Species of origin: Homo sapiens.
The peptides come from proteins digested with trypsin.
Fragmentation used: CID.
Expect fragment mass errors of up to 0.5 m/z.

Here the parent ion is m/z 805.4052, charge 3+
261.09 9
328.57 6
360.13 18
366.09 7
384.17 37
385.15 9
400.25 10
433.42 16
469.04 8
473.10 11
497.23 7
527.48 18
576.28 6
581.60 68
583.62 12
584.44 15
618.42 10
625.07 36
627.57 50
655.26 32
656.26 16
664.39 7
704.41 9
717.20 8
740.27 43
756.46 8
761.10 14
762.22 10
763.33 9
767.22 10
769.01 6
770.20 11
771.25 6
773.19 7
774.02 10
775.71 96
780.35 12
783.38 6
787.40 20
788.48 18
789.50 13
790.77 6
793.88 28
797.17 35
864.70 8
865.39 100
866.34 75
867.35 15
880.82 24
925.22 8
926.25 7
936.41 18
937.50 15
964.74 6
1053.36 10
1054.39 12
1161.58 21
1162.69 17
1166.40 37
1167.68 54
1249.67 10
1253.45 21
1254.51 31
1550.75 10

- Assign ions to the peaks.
  y9 at 865.39 | b12++ at 775.71 | y13++ at 581.60 | b11++ at 740.27 | b7 at 1166.40 | y14++ at 625.07 | b4 at 797.17 | y7 at 655.26 | b14++ at 880.82 | b8 at 1253.45 | y13 at 1161.58 | y10 at 936.41 | y13 iso1 at 1162.69 | y9++ at 433.42 | y7 iso1 at 656.26 | b7++ at 583.62 | b6 at 1053.36 | y4 at 400.25 | b10++ at 704.41 | y10++ or y5-H2O at 469.04 | b5 at 925.22 | y7++ at 328.57

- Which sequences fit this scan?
  [TMT6plex]-DC[Carbamidomethyl]EYQQISPGAAPLPASPGAR
Estimated confidence: confident

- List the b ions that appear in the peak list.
  b4, b5, b6, b7, b8, b10, b11, b12 and b14.